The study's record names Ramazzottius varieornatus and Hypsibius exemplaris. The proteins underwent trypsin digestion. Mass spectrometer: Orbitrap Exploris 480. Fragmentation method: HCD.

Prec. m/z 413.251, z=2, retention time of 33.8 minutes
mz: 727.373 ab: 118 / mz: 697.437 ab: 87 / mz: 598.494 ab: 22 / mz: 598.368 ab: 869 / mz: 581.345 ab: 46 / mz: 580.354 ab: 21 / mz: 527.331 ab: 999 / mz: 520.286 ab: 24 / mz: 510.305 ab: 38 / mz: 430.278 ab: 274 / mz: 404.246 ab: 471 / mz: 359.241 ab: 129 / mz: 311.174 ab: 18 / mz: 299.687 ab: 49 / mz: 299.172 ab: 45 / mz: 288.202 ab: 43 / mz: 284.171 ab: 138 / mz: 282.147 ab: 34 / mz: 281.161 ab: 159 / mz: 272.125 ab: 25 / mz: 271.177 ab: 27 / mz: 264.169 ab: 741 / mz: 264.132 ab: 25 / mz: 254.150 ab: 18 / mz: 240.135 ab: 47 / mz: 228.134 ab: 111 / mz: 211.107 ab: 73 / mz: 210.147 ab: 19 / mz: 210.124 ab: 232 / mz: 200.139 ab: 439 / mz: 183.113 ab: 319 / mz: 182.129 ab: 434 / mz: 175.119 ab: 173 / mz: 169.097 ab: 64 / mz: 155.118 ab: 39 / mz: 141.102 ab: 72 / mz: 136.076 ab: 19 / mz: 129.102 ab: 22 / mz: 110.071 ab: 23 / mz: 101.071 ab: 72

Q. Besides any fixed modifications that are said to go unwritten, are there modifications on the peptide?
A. None.

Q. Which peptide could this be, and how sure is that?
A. QVAPAALR (0.99)

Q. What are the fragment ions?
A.
ion	m/z
y1+	175.119
y2+	288.202
y3+	359.241
y4+	430.278
y5+	527.331
y5++	264.169
y6+	598.368
y6++	299.687
y7+	697.437
b2+	228.134
b3+	299.172
y5-NH3+	510.305
y6-NH3+	581.345
b2-H2O+	210.124
b2-NH3+	211.107
b3-H2O+	281.161
b3-NH3+	282.147
b6-H2O+	520.286
a1+	101.071
a2+	200.139
a3+	271.177
p-H2O++	404.246
internal AP-CO	141.102
internal AP	169.097
internal APA	240.135
internal APAA	311.174

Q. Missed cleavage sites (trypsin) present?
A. None.

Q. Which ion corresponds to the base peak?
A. Ion: y5+. m/z: 527.331. Corresponds to the last 5 residues (PAALR), charge 1+.

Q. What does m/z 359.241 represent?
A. The annotation at m/z 359.241 is y3+, which stands for the last 3 residues (ALR), charge 1+.